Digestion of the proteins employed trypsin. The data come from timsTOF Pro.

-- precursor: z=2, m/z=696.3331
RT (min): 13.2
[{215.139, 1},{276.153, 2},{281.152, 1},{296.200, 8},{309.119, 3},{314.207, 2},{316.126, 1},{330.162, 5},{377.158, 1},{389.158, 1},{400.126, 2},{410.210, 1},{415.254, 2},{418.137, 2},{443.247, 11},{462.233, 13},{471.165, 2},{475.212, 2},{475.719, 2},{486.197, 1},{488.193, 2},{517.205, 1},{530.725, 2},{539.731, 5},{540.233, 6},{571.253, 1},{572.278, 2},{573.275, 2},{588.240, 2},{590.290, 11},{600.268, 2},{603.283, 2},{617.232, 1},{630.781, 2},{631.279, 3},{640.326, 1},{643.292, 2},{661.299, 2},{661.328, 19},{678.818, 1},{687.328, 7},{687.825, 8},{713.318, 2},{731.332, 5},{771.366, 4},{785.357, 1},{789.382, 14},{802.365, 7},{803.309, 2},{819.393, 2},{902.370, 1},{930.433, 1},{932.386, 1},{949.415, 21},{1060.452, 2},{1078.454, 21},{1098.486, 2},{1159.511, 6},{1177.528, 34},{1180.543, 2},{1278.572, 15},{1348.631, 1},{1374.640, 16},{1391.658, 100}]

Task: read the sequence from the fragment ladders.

Precursor m/z 696.3331 at 2+ works out to 1390.652 Da neutral mass.

y series from the C-terminal end, starting value H2O + H+ (19.018):
y2 276.153: +257.135 = a gap (could be A + W, or E + K, or R + T, in either order)
y3 462.233: +186.080 = W
y4 590.290: +128.057 = Q
y5 661.328: +71.038 = A
y6 789.382: +128.054 = Q
y7 949.415: +160.033 = C(+57.02)
y8 1078.454: +129.039 = E
y9 1177.528: +99.074 = V
y10 1278.572: +101.044 = T
Final y -> MH+: 113.09 = L/I

b series, read from the N-terminus, starting from a proton (1.007):
b2 215.139: +214.132 = a gap (could be L/I + T, in either order)
b3 314.207: +99.068 = V
b4 443.247: +129.040 = E
b5 603.283: +160.036 = C(+57.02)
b6 731.332: +128.049 = Q
b7 802.365: +71.033 = A
b8 930.433: +128.068 = Q
(MH+ - H2O) less the final b ion: 443.22 = residues left unassigned

These singly charged ions give only part of the sequence: LTVEC[Carbamidomethyl]QAQW[gap 257.135]. L stands for leucine or isoleucine, which have the same mass.

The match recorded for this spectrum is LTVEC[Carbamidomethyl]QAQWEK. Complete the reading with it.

257.135 = EK (calculated 257.138)
Total: 1390.655 Da calculated, 1390.652 Da from the precursor.

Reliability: 0.99
Interpreted peaks: b2 = 215.139 | y2 = 276.153 | b3-H2O = 296.200 | b3 = 314.207 | internal WE = 316.126 | internal TVE = 330.162 | internal EC[Carbamidomethyl]Q-H2O = 400.126 | a4 = 415.254 | internal EC[Carbamidomethyl]Q = 418.137 | b4 = 443.247 | y3 = 462.233 | y7²⁺ = 475.212 | internal C[Carbamidomethyl]QAQ = 488.193 | internal VEC[Carbamidomethyl]Q = 517.205 | y8-H2O²⁺ = 530.725 | y8²⁺ = 539.731 | y8²⁺ M+1 = 540.233 | y4-H2O = 572.278 | y4 = 590.290 | b5 = 603.283 | y10-H2O²⁺ = 630.781 | y10-NH3²⁺ = 631.279 | y5 = 661.328 | prec-H2O²⁺ = 687.328 | prec-NH3²⁺ = 687.825 | b6-H2O = 713.318 | b6 = 731.332 | y6-H2O = 771.366 | b7-NH3 = 785.357 | y6 = 789.382 | b7 = 802.365 | b8 = 930.433 | y7-NH3 = 932.386 | y7 = 949.415 | y8-H2O = 1060.452 | y8 = 1078.454 | b9-H2O = 1098.486 | y9-H2O = 1159.511 | y9 = 1177.528 | y10 = 1278.572 | prec = 1391.658